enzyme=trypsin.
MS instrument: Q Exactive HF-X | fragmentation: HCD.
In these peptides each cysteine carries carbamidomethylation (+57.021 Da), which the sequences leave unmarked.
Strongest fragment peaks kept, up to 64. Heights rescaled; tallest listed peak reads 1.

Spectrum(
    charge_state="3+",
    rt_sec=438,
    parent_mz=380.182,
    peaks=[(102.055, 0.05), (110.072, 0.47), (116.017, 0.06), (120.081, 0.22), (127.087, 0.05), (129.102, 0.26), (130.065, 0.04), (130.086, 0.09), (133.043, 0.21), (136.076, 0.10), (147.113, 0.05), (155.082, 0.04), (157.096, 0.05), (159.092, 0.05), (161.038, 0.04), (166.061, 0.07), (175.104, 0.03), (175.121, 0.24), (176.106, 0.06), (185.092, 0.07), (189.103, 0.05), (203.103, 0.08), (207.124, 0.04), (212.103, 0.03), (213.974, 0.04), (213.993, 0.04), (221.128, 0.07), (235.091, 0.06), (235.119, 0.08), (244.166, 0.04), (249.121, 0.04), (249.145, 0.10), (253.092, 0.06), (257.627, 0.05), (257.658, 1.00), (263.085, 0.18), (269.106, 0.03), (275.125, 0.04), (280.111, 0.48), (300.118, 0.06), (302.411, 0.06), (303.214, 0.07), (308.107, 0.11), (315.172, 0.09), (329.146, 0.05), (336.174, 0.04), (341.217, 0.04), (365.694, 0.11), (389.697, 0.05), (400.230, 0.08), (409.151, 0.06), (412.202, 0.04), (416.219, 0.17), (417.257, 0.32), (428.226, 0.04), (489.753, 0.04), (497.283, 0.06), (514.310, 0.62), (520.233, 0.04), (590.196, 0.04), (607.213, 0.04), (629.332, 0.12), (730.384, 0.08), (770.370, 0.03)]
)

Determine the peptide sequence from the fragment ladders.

The precursor is at m/z 380.182, its charge is 3+, and its neutral mass is 1137.524 Da.

y-ion series, C-terminus onward, starting at 19.018 (water plus a proton):
y1 175.121: +156.103 = R
y2 303.214: +128.093 = K
y3 417.257: +114.043 = N
y4 514.310: +97.053 = P
y5 629.332: +115.022 = D
y6 730.384: +101.052 = T
Step from the last y ion to MH+: 408.15 = residues left unassigned

b series (read from the N-terminus; start 1.007, a proton):
b2 308.107: +307.100 = possibly C(+57.02) + F
b3 409.151: +101.044 = T

Result: (307.100 Da)TTDPNKR, incomplete where a mass is shown.

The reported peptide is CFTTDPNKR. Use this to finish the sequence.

- C[Carbamidomethyl]F: calculated 307.099, observed 307.100
Its calculated mass is 1137.524 Da, and the precursor gives 1137.524.

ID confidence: secure, 99%
What each peak is: 257.658 [y4^2]; 514.310 [y4]; 280.111 [a2]; 417.257 [y3]; 175.121 [y1]; 120.081 [immonium F]; 133.043 [a1]; 416.219 [y7^2]; 629.332 [y5]; 308.107 [b2]; 365.694 [y6^2]; 249.145 [y4-NH3^2]; 315.172 [y5^2]; 203.103 [TT internal]; 730.384 [y6]; 400.230 [y3-NH3]; 185.092 [TT-H2O internal]; 303.214 [y2]; 409.151 [b3]; 497.283 [y4-NH3]; 489.753 [y8^2]; 607.213 [b5-H2O]; 212.103 [PN internal]